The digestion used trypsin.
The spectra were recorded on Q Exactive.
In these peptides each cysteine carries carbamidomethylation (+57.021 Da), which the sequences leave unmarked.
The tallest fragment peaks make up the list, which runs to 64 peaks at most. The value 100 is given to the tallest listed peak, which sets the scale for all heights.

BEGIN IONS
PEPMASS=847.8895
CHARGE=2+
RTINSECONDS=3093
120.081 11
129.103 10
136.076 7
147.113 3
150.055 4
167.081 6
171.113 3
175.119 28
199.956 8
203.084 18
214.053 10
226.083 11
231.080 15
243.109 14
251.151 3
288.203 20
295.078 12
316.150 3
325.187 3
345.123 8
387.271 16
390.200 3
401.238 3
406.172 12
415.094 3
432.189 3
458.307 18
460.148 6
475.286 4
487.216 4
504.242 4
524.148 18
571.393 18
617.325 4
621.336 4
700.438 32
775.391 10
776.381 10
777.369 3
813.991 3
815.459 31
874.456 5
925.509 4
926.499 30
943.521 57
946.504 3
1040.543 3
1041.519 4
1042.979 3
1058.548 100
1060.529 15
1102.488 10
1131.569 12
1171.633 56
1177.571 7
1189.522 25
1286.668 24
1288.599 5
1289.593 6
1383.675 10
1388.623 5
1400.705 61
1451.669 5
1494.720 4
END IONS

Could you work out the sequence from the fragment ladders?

Precursor neutral mass is 1693.764 Da (m/z 847.8895, charge state 2+).

y ions in order from the C-terminus, measured from water plus a proton (19.018):
y1 175.119: +156.101 = R
y2 288.203: +113.084 = L/I
y3 387.271: +99.068 = V
y4 458.307: +71.036 = A
y5 571.393: +113.086 = L/I
y6 700.438: +129.045 = E
y7 815.459: +115.021 = D
y8 943.521: +128.062 = Q
y9 1058.548: +115.027 = D
y10 1171.633: +113.085 = L/I
y11 1286.668: +115.035 = D
y12 1400.705: +114.037 = N
Going from the last y ion to the whole peptide (MH+): 294.07 = possibly M(+15.99) + M(+15.99)

b ladder from the N-terminus, baseline proton = 1.007:
b2 295.078: +294.071 = possibly M(+15.99) + M(+15.99)
b4 524.148: +229.070 = maybe D + N; order not shown

Putting the steps together: <gap 294.071>NDLDQDELAVLR. This is not a full sequence. L = Leu or Ile.

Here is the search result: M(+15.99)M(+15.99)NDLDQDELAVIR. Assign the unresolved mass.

M(+15.99)M(+15.99) weighs 294.071, for the gap of 294.071.
Peptide mass: 1693.765 Da (calculated).

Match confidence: 0.99
Interpreted peaks:
internal AV: 171.113
y1: 175.119
b2-CH4SO: 231.080
y2: 288.203
b2: 295.078
b3-CH4SO: 345.123
y3: 387.271
y4: 458.307
b4-CH4SO: 460.148
b4: 524.148
y5: 571.393
y6: 700.438
y7: 815.459
y8-H2O: 925.509
y8-NH3: 926.499
y8: 943.521
y9-H2O: 1040.543
y9-NH3: 1041.519
y9: 1058.548
y10: 1171.633
y11: 1286.668
y12-NH3: 1383.675
y12: 1400.705
Likely also present: NQYVSPNDFYQYR, 2+, precursor 847.38. Ions: b2 243.109, b3 406.172, y9 1189.522, y10 1288.599, y11 1451.669